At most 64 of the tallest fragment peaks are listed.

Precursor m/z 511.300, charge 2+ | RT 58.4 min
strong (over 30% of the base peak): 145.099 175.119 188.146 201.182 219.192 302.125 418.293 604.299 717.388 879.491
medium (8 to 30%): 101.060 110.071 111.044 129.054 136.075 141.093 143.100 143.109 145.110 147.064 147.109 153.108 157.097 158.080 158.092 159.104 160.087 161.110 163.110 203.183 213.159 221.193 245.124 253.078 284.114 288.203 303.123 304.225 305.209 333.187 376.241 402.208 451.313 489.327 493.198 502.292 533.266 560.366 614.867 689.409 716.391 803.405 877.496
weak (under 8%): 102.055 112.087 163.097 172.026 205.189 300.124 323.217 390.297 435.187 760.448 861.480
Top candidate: [iTRAQ8plex]-IAAEASR
Probability: 98%
Also possible: none
Formula: C36[13C]7H76N13[15N]O14
Bonds covered: 6 of 6
Observed mass: 1020.585 Da
Order not shown by the fragments: none
Explained peaks:
m/z 102.055: immonium E
m/z 112.087: immonium R-NH3
m/z 158.092: y1-NH3
m/z 175.119: y1
m/z 245.124: y2-NH3
m/z 305.209: cleaved tag
m/z 333.187: y3
m/z 390.297: a1
m/z 418.293: b1
m/z 489.327: b2
m/z 502.292: prec-H2O^2
m/z 533.266: y5
m/z 560.366: b3
m/z 604.299: y6
m/z 689.409: b4
m/z 760.448: b5

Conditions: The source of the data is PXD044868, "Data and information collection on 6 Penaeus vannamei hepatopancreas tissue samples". Organism: Penaeus vannamei. Recorded for this sample: material: hepatopancreas; treatment: white spot syndrome virus infection; time: 12 h post infection. The peptides come from proteins digested with trypsin. The instrument was Q Exactive HF.